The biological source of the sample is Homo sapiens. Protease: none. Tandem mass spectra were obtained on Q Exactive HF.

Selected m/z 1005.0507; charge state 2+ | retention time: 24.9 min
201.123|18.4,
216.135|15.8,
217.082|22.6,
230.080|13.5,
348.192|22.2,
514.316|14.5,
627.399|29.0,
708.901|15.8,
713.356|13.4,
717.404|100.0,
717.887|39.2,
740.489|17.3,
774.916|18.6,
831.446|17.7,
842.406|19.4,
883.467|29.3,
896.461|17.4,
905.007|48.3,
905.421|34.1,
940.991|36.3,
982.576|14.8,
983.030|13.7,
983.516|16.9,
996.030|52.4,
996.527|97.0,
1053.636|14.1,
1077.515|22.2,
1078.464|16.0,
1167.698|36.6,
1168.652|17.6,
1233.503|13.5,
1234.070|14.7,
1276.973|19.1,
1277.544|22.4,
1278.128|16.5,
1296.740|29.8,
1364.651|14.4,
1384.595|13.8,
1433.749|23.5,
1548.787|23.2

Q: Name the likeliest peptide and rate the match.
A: TVFLDHENANKILNRPK (confidence 99%)

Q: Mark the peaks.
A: 201.123 is b2 | 348.192 is b3 | 514.316 is y4 | 627.399 is y5 | 708.901 is y12-NH3++ | 713.356 is b6 | 717.404 is y12++ | 740.489 is y6 | 774.916 is y13++ | 831.446 is y14++ | 842.406 is b7 | 883.467 is b15++ | 896.461 is y15-NH3++ | 905.007 is y15++ | 996.030 is p-H2O++ | 996.527 is p-NH3++ | 1053.636 is y9 | 1167.698 is y10 | 1296.740 is y11

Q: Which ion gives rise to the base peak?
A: The signal at m/z 717.404 is annotated y12++: the last 12 residues (HENANKILNRPK), charge 2+.